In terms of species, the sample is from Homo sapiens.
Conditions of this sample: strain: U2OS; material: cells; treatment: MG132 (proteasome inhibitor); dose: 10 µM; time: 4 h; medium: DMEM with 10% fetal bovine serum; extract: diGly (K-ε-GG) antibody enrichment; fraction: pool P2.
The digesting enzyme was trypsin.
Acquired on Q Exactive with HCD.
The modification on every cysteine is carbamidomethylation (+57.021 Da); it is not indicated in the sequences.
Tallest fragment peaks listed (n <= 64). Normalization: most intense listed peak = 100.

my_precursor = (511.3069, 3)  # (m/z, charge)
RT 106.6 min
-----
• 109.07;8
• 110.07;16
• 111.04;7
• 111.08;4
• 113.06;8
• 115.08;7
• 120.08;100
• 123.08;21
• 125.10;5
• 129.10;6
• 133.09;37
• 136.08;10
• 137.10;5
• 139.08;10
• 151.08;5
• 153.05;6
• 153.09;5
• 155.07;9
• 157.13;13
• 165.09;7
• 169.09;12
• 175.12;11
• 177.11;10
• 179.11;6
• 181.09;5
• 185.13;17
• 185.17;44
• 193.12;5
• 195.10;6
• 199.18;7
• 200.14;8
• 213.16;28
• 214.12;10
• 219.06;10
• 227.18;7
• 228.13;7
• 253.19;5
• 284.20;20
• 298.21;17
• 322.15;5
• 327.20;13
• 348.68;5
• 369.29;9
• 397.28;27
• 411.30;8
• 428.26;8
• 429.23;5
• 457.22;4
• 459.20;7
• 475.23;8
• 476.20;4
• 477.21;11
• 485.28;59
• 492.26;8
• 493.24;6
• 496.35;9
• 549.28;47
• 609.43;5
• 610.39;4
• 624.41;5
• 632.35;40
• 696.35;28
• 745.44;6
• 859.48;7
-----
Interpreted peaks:
175.12,y1 +R
322.15,y2 +M(ox)
492.26,y4 +GI
549.28,y5 +G
696.35,y6 +F
348.68,y6(2+)
213.16,b2 +VL
284.20,b3 +A
397.28,b4 +I
609.43,b6 +LV
428.26,y4-64
475.23,y4-17
485.28,y5-64
632.35,y6-64
745.44,y7-64
859.48,y8-64
185.17,a2
369.29,a4
228.13,internal GGI
298.21,internal LAI
327.20,internal LVN
411.30,internal LAIL
120.08,F immonium
Interpretation: VLAILVNIFGGIM(ox)R (0.99)
PTMs: oxidation on M13; Molecular formula: C71H122N18O17S; Monoisotopic mass: 1530.8956 Da; Precursor error: +2.1 ppm; Cleavages seen: 9 of 13; Protein match: Succinate--CoA ligase [ADP-forming] subunit beta, mitochondrial (SUCLA2, Q9P2R7); Residues: 370-383; Observed mass: 1530.899 Da; Residues the ladder does not order: V1-L2, L5-V6, N7-I8, G11-I12